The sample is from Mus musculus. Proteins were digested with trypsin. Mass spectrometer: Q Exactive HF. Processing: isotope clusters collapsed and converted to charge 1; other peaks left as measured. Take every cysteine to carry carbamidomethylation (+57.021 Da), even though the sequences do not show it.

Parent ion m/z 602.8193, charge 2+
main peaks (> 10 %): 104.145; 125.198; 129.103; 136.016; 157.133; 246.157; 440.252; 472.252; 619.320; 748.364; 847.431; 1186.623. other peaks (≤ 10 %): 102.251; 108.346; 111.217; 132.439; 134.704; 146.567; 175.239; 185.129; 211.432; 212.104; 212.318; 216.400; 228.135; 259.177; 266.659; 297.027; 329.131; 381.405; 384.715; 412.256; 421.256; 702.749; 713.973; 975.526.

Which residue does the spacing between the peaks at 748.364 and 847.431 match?
The step is 99.067; valine (V) has residue mass 99.068 and matches it.

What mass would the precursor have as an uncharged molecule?
Computed: 1203.624 Da. Method: (m/z − 1.00728) × 2.

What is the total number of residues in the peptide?
10 amino acid residues.

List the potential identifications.
QTKVEFPEAR
Certainty: near certain

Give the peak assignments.
246.157 -> y2 +AR, 472.252 -> y4 +PE, 619.320 -> y5 +F, 748.364 -> y6 +E, 847.431 -> y7 +V, 975.526 -> y8 +K, 212.104 -> b2-H2O, 440.252 -> b4-NH3

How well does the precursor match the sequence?
Against the calculated m/z of 602.8197, the error is -0.6 ppm.